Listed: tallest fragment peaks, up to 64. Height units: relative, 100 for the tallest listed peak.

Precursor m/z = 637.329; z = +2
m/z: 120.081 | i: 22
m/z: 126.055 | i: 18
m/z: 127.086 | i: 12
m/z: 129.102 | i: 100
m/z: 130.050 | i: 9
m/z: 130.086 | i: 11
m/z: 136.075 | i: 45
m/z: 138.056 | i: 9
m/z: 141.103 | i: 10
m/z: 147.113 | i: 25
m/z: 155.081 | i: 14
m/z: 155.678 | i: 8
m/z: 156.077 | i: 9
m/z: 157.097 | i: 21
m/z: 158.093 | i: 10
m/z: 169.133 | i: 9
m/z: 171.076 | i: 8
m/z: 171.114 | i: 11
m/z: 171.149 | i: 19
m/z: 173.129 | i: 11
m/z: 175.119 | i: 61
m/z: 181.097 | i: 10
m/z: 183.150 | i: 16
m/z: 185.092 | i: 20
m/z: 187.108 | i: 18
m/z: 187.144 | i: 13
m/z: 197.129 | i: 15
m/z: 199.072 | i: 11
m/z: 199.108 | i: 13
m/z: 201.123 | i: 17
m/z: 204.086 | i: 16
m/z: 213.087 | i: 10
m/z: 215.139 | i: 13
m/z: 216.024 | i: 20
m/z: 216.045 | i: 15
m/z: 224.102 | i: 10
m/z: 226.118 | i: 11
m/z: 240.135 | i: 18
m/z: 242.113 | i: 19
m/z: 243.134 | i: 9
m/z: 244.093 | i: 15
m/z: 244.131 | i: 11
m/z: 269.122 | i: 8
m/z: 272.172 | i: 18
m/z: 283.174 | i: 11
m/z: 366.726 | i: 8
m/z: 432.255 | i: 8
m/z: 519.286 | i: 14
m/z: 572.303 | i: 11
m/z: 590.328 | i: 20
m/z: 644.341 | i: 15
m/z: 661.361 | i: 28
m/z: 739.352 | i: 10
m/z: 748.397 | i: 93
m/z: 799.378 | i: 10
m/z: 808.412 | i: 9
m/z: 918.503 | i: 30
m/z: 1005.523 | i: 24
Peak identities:
ion	m/z
y1-NH3	158.093
y1	175.119
internal GPS-H2O	224.102
internal GPS	242.113
b4	269.122
y4	432.255
y5	519.286
y6	590.328
y7-NH3	644.341
y7	661.361
y8	748.397
y10	918.503
y11	1005.523
Proposed sequence: GGGPSGLSAASGLSR
Match probability: 0.99
Modified residues: none | Chemical formula: C51H88N18O20 | Calculated mass: 1272.6422 Da | Share of listed intensity explained: 32% | Cleavages seen: 8 of 14 | Precursor neutral mass: 1272.643 Da | Specificity: one end was not made by the enzyme

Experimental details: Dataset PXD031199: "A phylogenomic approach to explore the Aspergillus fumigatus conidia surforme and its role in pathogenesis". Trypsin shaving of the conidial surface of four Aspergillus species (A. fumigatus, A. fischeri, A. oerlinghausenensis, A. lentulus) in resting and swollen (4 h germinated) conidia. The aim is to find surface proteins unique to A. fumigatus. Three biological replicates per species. The sample: material: conidial surface peptides (trypsin shaving); medium: potato dextrose agar. Proteins were proteolysed with trypsin. MS used: Q Exactive HF.